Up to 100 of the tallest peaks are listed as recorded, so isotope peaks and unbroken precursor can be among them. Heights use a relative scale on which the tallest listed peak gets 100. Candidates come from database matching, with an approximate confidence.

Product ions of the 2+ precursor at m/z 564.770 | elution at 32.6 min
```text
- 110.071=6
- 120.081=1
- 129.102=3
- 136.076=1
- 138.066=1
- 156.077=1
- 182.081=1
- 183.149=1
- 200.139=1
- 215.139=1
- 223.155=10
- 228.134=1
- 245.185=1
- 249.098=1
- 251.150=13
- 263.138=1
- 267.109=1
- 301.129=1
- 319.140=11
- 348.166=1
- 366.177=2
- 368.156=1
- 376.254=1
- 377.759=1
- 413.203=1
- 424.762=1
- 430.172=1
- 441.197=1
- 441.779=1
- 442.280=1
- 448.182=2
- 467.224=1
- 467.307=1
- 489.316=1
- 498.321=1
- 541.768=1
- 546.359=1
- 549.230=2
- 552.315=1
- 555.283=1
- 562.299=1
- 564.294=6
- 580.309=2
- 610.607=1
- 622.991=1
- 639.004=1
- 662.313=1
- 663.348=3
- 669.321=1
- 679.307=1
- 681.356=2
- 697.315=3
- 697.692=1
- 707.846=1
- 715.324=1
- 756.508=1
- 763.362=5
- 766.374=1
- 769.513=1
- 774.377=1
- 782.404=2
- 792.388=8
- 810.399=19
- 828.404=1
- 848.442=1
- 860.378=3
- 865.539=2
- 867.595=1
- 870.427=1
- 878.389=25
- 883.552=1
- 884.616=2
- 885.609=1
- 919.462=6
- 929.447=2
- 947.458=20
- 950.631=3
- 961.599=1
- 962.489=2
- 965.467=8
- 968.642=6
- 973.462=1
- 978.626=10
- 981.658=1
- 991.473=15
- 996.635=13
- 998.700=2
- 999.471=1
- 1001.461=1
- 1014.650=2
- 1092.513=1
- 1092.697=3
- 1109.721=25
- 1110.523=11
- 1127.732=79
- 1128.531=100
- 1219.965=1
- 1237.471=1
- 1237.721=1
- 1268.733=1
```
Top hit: HLDTLTEHY (0.99)
Mods: none | Chemical formula: C50H73N13O17 | Calculated monoisotopic mass: 1127.5247 Da | Bond coverage: 8 of 8 | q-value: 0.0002 | Protein match: Protein FAM32A (FAM32A, Q9Y421) | Position in protein: 95-103 | Order not fixed by the main ion series: none
Interpreted peaks:
ion	m/z
immonium H	110.071
immonium Y	136.076
y1	182.081
a2	223.155
b2	251.150
y2-H2O	301.129
y2	319.140
b3-H2O	348.166
b3	366.177
internal TEH	368.156
y3-H2O	430.172
y3	448.182
b4	467.224
y4	549.230
a5	552.315
b5-H2O	562.299
b5	580.309
y5	662.313
b6-H2O	663.348
b6	681.356
y6	763.362
a7	782.404
b7-H2O	792.388
b7	810.399
y7-H2O	860.378
y7	878.389
a8	919.462
b8-H2O	929.447
b8	947.458
y8-H2O	973.462
y8	991.473
prec	1128.531

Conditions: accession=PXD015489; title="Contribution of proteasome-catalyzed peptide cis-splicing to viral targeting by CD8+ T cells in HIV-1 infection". This one is from Homo sapiens. Sample conditions: strain: C8166; material: T cell line cells; treatment: uninfected; extract: HLA class I-bound peptides (W6/32 immunoprecipitation). No protease digestion was performed before the peptides were measured. Instrument of acquisition: Orbitrap Fusion Lumos.